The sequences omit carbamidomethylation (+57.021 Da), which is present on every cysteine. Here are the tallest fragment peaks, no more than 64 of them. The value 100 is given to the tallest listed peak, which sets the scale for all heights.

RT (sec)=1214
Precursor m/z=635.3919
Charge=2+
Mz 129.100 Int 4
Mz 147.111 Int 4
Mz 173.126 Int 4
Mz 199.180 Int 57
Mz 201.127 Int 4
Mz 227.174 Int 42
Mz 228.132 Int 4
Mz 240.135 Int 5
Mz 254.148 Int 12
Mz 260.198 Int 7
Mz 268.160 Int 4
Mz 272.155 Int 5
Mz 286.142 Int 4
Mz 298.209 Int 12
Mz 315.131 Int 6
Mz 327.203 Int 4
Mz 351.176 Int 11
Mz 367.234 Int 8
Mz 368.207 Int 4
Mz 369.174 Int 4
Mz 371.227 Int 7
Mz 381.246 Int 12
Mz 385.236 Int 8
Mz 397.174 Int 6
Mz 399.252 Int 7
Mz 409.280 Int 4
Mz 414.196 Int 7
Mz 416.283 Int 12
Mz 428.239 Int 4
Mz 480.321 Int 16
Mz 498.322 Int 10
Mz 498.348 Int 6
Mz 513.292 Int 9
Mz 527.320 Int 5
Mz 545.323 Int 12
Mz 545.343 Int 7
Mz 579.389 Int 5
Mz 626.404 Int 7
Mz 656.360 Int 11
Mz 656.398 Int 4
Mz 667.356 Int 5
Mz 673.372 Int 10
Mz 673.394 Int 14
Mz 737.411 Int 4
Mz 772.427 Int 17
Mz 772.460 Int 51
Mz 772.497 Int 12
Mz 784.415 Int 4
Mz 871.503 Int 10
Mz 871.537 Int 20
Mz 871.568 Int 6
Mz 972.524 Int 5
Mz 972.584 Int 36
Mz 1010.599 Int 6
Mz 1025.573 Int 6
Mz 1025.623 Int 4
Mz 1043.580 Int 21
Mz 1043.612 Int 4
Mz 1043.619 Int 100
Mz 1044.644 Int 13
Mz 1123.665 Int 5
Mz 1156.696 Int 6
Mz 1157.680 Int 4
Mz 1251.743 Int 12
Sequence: LIATVVQEGVLK - 99%
Modified residues: none; Precursor error: -0.9 ppm; Share of listed intensity explained: 51%
Ions assigned:
  147.111 y1
  199.180 a2
  227.174 b2
  260.198 y2
  298.209 b3
  315.131 int QEG
  327.203 int VVQ
  371.227 int ATVV
  381.246 b4-18
  399.252 b4
  414.196 int VQEG
  416.283 y4
  480.321 b5-18
  498.322 b5
  527.320 y5-18
  545.323 y5
  579.389 b6-18
  656.360 y6-17
  673.394 y6
  772.460 y7
  871.537 y8
  972.584 y9
  1010.599 b10
  1043.612 y10
  1123.665 b11
  1156.696 y11

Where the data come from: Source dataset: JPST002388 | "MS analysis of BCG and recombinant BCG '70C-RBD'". Experimental condition: organism: Mycobacterium bovis BCG; medium: Sauton medium; extract: SDS-PAGE gel band, in-gel trypsin digest. The digestion used trypsin. Data acquired on TripleTOF 5600.